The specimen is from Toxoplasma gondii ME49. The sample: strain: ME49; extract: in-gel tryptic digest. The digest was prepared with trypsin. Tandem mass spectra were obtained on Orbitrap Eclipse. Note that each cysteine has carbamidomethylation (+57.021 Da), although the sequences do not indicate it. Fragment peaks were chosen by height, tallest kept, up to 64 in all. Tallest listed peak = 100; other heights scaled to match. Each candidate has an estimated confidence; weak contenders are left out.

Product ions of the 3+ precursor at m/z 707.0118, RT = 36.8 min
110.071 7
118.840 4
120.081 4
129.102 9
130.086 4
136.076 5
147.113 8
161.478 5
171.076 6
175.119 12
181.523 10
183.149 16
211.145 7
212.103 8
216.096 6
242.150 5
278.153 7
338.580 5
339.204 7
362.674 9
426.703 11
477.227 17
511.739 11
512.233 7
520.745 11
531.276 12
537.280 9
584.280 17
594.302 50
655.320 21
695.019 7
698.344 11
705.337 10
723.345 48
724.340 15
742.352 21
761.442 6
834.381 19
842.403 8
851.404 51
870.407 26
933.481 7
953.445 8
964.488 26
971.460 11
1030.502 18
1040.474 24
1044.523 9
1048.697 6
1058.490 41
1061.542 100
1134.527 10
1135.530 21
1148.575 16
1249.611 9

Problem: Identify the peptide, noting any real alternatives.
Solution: RPQSDASQTSPLQEGGGFTR
How sure: 0.99

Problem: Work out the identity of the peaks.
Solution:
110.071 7 n/a
118.840 4 n/a
120.081 4 immonium F
129.102 9 n/a
130.086 4 n/a
136.076 5 n/a
147.113 8 n/a
161.478 5 n/a
171.076 6 n/a
175.119 12 y1
181.523 10 n/a
183.149 16 int PL-CO
211.145 7 int PL
212.103 8 n/a
216.096 6 n/a
242.150 5 int LQ
278.153 7 n/a
338.580 5 n/a
339.204 7 int PLQ
362.674 9 b7-H2O²⁺
426.703 11 b8-H2O²⁺
477.227 17 b9-H2O²⁺
511.739 11 n/a
512.233 7 n/a
520.745 11 b10-H2O²⁺
531.276 12 y10²⁺
537.280 9 y5
584.280 17 b5
594.302 50 y6
655.320 21 b6
695.019 7 n/a
698.344 11 n/a
705.337 10 y7-H2O
723.345 48 y7
724.340 15 b7-H2O
742.352 21 b7
761.442 6 n/a
834.381 19 y8-NH3
842.403 8 n/a
851.404 51 y8
870.407 26 b8
933.481 7 n/a
953.445 8 b9-H2O
964.488 26 y9
971.460 11 b9
1030.502 18 a10
1040.474 24 b10-H2O
1044.523 9 y10-NH3
1048.697 6 n/a
1058.490 41 b10
1061.542 100 y10
1134.527 10 n/a
1135.530 21 n/a
1148.575 16 y11
1249.611 9 y12

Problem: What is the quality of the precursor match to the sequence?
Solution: Calculated m/z 707.0103 implies an error of +2.2 ppm.

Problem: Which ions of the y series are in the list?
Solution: y1, y5, y6, y7, y8, y9, y10, y11 and y12.

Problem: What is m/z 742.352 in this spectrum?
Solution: For m/z 742.352, the assignment is b7: the first 7 residues (RPQSDAS), charge 1+.

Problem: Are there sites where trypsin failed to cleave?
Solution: It has none.